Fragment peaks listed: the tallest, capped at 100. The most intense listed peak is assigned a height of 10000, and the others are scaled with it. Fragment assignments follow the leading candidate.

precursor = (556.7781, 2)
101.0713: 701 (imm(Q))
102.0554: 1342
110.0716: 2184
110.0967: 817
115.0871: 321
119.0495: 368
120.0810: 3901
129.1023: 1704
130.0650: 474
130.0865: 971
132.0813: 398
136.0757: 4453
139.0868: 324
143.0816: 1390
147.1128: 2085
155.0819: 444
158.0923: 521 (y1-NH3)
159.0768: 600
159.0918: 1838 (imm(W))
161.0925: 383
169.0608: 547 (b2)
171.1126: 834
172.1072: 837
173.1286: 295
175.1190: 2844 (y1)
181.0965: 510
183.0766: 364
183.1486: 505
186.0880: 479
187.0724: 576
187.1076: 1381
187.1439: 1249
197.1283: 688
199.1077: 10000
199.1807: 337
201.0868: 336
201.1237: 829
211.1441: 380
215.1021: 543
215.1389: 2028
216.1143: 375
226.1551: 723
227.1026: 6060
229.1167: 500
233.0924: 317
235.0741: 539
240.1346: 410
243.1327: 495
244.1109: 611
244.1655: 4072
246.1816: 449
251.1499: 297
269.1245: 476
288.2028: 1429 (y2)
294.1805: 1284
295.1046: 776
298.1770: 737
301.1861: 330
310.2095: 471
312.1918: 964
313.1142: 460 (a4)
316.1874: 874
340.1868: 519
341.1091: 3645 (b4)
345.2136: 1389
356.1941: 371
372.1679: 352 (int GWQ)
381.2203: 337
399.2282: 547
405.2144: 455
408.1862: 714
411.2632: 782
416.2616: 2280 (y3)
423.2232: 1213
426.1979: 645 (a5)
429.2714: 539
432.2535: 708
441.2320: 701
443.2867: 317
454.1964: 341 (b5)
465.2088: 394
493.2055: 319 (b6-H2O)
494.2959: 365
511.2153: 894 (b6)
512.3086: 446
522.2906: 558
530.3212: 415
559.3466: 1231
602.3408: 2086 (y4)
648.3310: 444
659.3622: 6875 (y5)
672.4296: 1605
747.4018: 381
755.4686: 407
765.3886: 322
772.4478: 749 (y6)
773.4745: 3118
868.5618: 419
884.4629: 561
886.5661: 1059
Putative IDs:
1. (pyro)-QGGDLGWQIR: confident
Mods: cyclisation to pyroglutamate on the N-terminus
Cleavages seen: 7 of 9
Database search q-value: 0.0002
Species: Drosophila melanogaster
Measured neutral mass: 1111.542 Da

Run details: In terms of species, the sample is from Drosophila melanogaster. Digestion was done with trypsin. The instrument in this experiment was Q Exactive; ions were fragmented by HCD.